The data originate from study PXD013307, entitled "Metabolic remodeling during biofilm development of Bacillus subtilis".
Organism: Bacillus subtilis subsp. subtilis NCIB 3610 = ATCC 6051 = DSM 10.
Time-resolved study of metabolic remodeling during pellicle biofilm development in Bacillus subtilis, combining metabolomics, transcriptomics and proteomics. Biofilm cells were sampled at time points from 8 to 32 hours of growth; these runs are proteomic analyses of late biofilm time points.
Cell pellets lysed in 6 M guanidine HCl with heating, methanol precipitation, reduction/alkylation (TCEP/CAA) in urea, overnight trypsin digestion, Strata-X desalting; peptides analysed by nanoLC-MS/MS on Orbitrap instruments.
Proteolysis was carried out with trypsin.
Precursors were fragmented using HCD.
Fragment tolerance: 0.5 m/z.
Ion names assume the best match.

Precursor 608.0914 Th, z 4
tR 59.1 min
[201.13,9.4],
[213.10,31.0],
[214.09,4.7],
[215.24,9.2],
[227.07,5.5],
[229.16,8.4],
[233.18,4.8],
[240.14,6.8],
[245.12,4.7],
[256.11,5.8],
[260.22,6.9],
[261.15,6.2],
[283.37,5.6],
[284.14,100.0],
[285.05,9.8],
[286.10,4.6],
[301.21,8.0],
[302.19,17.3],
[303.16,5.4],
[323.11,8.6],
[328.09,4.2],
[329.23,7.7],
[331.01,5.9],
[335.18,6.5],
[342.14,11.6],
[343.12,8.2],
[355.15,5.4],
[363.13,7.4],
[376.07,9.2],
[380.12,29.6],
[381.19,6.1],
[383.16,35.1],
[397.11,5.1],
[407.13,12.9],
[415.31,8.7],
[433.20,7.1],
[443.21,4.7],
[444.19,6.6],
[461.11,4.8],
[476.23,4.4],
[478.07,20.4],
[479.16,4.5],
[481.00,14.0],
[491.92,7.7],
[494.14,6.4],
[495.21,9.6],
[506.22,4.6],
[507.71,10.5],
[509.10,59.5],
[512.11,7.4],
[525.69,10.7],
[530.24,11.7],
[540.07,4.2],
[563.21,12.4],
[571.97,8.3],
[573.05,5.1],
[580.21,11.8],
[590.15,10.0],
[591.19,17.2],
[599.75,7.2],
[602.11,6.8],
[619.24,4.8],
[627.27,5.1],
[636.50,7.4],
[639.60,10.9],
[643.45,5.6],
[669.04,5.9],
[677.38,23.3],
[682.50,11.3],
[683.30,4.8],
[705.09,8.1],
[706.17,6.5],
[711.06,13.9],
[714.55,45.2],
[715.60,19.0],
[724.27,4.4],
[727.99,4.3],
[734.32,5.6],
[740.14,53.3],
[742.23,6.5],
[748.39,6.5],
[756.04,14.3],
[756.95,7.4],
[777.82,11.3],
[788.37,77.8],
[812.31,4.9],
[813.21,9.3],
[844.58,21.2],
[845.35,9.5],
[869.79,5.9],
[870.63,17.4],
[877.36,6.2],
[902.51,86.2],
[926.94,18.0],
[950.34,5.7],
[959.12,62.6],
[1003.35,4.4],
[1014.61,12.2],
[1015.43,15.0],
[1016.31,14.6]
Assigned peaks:
260.22 → y2
407.13 → y3
506.22 → y4
619.24 → y5
748.39 → y6
877.36 → y7
1014.61 → y8
571.97 → y9++
714.55 → y12++
788.37 → y13++
844.58 → y14++
639.60 → y16+++
1015.43 → y17++
711.06 → y18+++
740.14 → y19+++
213.10 → b2
530.24 → b10++
580.21 → b11++
383.16 → b4-H2O
Best candidate: VLSTLLDIFGVEKHEELVM[Oxidation]LK (prob. 0.99)
Theoretical neutral mass: 2428.3287 Da | Explained intensity: 29% | Cleavages seen: 17 of 20 | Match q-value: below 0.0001 | Residues the ladder does not order: V1-L2, L6-D7, L20-K21